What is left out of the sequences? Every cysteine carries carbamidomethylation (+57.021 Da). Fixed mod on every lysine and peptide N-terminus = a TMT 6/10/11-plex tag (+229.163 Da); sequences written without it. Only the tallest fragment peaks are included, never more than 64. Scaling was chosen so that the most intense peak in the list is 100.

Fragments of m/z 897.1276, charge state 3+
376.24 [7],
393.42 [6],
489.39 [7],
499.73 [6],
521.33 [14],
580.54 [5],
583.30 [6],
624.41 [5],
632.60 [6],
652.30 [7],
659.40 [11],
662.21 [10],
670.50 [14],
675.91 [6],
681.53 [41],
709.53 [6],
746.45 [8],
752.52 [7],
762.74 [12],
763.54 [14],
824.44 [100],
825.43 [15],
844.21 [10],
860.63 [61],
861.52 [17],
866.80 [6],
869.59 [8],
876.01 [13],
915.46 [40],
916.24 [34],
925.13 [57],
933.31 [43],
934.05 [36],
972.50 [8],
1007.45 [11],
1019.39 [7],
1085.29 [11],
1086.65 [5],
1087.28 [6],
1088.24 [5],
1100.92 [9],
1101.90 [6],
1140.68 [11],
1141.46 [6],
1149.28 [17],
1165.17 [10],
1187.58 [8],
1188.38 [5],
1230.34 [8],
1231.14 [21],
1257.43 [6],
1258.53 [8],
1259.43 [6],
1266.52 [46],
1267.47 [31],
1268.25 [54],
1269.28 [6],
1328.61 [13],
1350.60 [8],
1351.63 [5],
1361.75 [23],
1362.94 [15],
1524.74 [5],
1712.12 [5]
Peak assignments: y1 at 376.24; y2 at 489.39; y4 at 659.40; y5 at 746.45; y6 at 860.63; y11 at 1361.75; y11^2 at 681.53; y12 at 1524.74; y12^2 at 762.74; y14^2 at 869.59; y15^2 at 933.31; y17^2 at 1019.39; y18^2 at 1085.29; y19^2 at 1149.28; b2 at 521.33; b3 at 652.30; b5 at 824.44; b8^2 at 583.30; b9 at 1328.61; b14^2 at 915.46; b15^2 at 972.50; b18^2 at 1100.92; b5 M+1 at 825.43; y6 M+1 at 861.52; y11 M+1 at 1362.94
Likeliest peptide: YQMGDQNVYPGPIDNSGLLK + a sodium ion in place of a proton (+21.982 Da) (site open)
Probability correct: 90%
Measured neutral mass: 2688.361 Da

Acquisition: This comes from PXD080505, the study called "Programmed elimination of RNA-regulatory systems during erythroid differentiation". Species in the dataset: Homo sapiens and Mus musculus. Conditions of this sample: material: sorted blood reticulocytes; method: TMT multiplexed, SPS-MS3 with FAIMS; fraction: BPRP fraction 07. For digestion, trypsin was used. Fragmentation was done with CID. Fragment masses are of low resolution, good to about 0.5 m/z.